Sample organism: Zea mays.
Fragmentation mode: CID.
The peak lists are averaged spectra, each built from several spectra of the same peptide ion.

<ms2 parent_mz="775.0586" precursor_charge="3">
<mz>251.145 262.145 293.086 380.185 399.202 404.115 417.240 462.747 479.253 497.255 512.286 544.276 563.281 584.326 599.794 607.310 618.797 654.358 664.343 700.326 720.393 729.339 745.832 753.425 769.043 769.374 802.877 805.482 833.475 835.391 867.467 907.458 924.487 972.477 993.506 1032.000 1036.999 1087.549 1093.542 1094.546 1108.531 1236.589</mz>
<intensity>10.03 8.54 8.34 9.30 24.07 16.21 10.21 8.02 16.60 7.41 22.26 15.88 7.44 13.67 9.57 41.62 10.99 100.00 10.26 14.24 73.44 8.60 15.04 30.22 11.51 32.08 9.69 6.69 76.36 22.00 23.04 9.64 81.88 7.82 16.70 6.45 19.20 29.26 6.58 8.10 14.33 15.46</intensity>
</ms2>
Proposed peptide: HLEVQLLC(+57.02)DQYGNVAALHSR
How sure: 0.99
Monoisotopic mass: 2322.1539 Da
Explained intensity: 92%
Matched peaks: b2 251.145, y2 262.145, b3 380.185, y3 399.202, C(+57.02)DQ internal 404.115, b7(2+) 417.240, y9(2+) 462.747, b4 479.253, b8(2+) 497.255, y4 512.286, y10(2+) 544.276, y11-NH3(2+) 599.794, b5 607.310, b10(2+) 618.797, y6 654.358, b11(2+) 700.326, b6 720.393, y13(2+) 745.832, y7 753.425, precursor-H2O(3+) 769.043, precursor-NH3(3+) 769.374, a7 805.482, b7 833.475, b14(2+) 835.391, y8 867.467, y9-NH3 907.458, y9 924.487, y17(2+) 972.477, b8 993.506, y18(2+) 1036.999, y10 1087.549, y19(2+) 1093.542, b9 1108.531, b10 1236.589